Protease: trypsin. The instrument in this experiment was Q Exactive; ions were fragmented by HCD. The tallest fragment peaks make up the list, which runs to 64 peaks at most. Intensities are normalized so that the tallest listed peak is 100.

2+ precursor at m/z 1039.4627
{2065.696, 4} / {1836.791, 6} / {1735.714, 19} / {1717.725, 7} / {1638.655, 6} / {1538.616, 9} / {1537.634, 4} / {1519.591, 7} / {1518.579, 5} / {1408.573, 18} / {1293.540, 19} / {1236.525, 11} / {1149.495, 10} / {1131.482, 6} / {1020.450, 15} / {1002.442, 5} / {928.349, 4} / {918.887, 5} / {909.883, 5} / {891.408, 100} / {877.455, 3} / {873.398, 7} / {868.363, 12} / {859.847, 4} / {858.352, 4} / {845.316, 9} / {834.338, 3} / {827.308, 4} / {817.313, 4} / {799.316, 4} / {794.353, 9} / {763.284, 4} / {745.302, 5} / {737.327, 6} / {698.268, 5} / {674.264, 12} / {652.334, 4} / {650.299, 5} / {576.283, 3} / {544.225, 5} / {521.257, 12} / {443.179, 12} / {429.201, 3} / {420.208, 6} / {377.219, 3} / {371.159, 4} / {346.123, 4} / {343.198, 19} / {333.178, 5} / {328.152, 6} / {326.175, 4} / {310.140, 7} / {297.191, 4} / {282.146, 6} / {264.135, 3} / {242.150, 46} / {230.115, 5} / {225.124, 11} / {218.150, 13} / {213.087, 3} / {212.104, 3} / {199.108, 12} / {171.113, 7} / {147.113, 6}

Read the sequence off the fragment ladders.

A neutral mass of 2076.911 Da follows from the precursor at m/z 1039.4627 with charge 2+.

With water plus a proton (19.018) as the starting point, the y ladder from the C-terminus reads:
y1 147.113: +128.095 = K
y2 218.150: +71.037 = A
y3 333.178: +115.028 = D
y4 420.208: +87.030 = S
y5 521.257: +101.049 = T
y6 650.299: +129.042 = E
y7 737.327: +87.028 = S
y8 794.353: +57.026 = G
y9 891.408: +97.055 = P
y10 1020.450: +129.042 = E
y11 1149.495: +129.045 = E
y12 1236.525: +87.030 = S
y13 1293.540: +57.015 = G
y14 1408.573: +115.033 = D
y16 1638.655: +230.082 = a gap (could be E + T, in either order)
y17 1735.714: +97.059 = P
What remains between the final y ion and the whole peptide (MH+)? 342.20 = an unassigned stretch

b ions, from the N-terminus, starting at a proton (1.007):
b2 242.150: +241.143 = a gap (could be L/I + Q, in either order)
b3 343.198: +101.048 = T

Putting the steps together: {241.143}TP{230.082}DGSEEPGSETSDAK. This is not a full sequence.

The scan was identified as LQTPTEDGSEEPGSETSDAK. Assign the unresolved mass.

The gap of 241.143 is LQ, calculated 241.143.
The gap of 230.082 is TE, calculated 230.090.
Its calculated mass is 2076.897 Da, and the precursor gives 2076.911.

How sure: confident, 99%
Peaks accounted for: y1 147.113, int(TP-28) 171.113, int(TP) 199.108, int(QT-18) 212.104, y2 218.150, b2-17 225.124, int(QT) 230.115, b2 242.150, int(PTE-18) 310.140, b3-17 326.175, int(PTE) 328.152, y3 333.178, b3 343.198, int(TED) 346.123, int(EPGS) 371.159, y4 420.208, int(TPTE) 429.201, int(PTED) 443.179, y5 521.257, y6 650.299, b6-18 652.334, y7 737.327, y8 794.353, y17-17(2+) 859.847, y17(2+) 868.363, y9-18 873.398, y9 891.408, y18-18(2+) 909.883, y18(2+) 918.887, y10-18 1002.442, y10 1020.450, y11-18 1131.482, y11 1149.495, y12 1236.525, y13 1293.540, y14 1408.573, y15-18 1519.591, y16 1638.655, y17 1735.714